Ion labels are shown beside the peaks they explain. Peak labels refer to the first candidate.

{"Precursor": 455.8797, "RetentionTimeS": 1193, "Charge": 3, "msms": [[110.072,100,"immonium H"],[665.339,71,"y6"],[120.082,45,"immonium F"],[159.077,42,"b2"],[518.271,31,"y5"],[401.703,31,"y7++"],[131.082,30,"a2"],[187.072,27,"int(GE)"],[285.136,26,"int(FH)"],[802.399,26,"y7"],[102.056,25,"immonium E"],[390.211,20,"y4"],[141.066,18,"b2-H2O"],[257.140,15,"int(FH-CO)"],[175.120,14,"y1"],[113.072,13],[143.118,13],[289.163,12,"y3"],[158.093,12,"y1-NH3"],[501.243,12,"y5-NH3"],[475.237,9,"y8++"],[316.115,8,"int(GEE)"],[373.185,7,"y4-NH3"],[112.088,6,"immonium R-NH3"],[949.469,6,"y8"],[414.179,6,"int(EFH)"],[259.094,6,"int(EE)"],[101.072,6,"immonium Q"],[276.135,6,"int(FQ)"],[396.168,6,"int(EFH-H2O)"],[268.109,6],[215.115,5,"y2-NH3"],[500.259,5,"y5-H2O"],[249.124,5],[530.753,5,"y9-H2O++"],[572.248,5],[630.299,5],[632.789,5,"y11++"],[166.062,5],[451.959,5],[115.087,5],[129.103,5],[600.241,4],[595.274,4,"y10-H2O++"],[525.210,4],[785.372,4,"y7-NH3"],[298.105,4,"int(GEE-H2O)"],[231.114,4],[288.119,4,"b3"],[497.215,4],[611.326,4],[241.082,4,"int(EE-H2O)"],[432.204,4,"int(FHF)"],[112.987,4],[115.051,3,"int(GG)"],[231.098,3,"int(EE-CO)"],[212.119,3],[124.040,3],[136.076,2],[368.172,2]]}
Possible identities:
1. TGEEFHFQTGGR: confident
Modified residues: none; Theoretical neutral mass: 1364.6109 Da; Explained intensity: 87%; Backbone bonds with an ion: 10 of 11; Precursor neutral mass: 1364.617 Da; Cleavage: one end was not made by the enzyme

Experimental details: The sample comes from Homo sapiens. Sample details: material: articular cartilage; extract: deep zone. The enzyme used for digestion was trypsin. Instrument used: Q Exactive.